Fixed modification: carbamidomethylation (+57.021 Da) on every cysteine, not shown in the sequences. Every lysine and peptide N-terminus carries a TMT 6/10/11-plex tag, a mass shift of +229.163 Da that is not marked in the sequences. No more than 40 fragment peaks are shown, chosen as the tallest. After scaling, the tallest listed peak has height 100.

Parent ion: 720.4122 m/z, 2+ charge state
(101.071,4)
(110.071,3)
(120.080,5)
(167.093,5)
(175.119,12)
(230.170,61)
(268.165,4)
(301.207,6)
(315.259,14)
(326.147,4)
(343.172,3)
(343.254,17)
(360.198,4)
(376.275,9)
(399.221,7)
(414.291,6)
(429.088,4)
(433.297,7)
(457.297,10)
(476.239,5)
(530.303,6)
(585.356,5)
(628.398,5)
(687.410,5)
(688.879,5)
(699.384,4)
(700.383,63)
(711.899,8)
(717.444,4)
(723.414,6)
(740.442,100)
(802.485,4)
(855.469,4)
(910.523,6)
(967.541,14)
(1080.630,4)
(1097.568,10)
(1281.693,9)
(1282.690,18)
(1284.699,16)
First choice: INQDPLGIQGR
Match probability: 0.99
Modified residues: only the fixed ones | Formula: C59[13C]4H107N18[15N]O19 | Calculated monoisotopic mass: 1438.8095 Da | Precursor error: +0.2 ppm | Matched intensity: 73% | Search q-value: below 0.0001 | Stretches of unproven order: P5-L6, Q9-G10
Peak annotations: 101.07 [Imm-Q] | 175.12 [y1+] | 230.17 [intact tag] | 268.17 [int(PLG)] | 315.26 [a1+] | 343.17 [y3-NH3+] | 343.25 [b1+] | 360.20 [y3+] | 457.30 [b2+] | 530.30 [y5+] | 585.36 [b3+] | 700.38 [b4+] | 711.90 [precursor-NH3++] | 723.41 [y7-NH3+] | 740.44 [y7+] | 855.47 [y8+] | 910.52 [b6+] | 967.54 [b7+] | 1080.63 [b8+] | 1097.57 [y10+]

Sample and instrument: The sample is from Rattus norvegicus. Conditions of this sample: strain: INS-1E; material: cell lysate; medium: Krebs-Ringer bicarbonate HEPES buffer; multiplexed conditions: high glucose 16.7 mM and low glucose 2.5 mM at 5, 30 and 60 min. Cleaved with trypsin. The mass spectrometer was LTQ Orbitrap Elite.